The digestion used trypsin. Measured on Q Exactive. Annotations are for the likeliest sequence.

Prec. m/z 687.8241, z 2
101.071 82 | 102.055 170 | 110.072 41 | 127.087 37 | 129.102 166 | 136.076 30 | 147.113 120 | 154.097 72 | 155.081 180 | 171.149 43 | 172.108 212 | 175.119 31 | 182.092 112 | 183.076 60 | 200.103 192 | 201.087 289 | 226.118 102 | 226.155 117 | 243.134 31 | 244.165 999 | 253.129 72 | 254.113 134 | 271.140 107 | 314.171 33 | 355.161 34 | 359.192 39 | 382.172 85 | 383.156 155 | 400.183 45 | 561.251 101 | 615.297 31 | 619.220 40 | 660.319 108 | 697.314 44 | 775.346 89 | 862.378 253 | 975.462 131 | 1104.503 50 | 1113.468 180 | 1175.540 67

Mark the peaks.
147.11 is y1, 244.17 is y2, 359.19 is y3, 561.25 is y5, 660.32 is y6, 775.35 is y7, 862.38 is y8, 975.46 is y9, 1104.50 is y10, 1175.54 is y11, 200.10 is b2, 271.14 is b3, 400.18 is b4, 129.10 is y1-H2O, 226.16 is y2-H2O, 182.09 is b2-H2O, 183.08 is b2-NH3, 253.13 is b3-H2O, 254.11 is b3-NH3, 382.17 is b4-H2O, 383.16 is b4-NH3, 697.31 is b7-H2O, 1113.47 is b11-H2O, 101.07 is a1, 172.11 is a2, 201.09 is internal-AE, 243.13 is internal-EL, 314.17 is internal-AEL, 102.06 is immonium E

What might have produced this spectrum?
QAAELSDVSDDPK (confident)

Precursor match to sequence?
The error is +1.9 ppm relative to the theoretical m/z of 687.8228.

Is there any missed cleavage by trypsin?
Missed sites: 0.

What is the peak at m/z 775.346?
The peak at m/z 775.346 comes from y7, that is, the last 7 residues (DVSDDPK), charge 1+.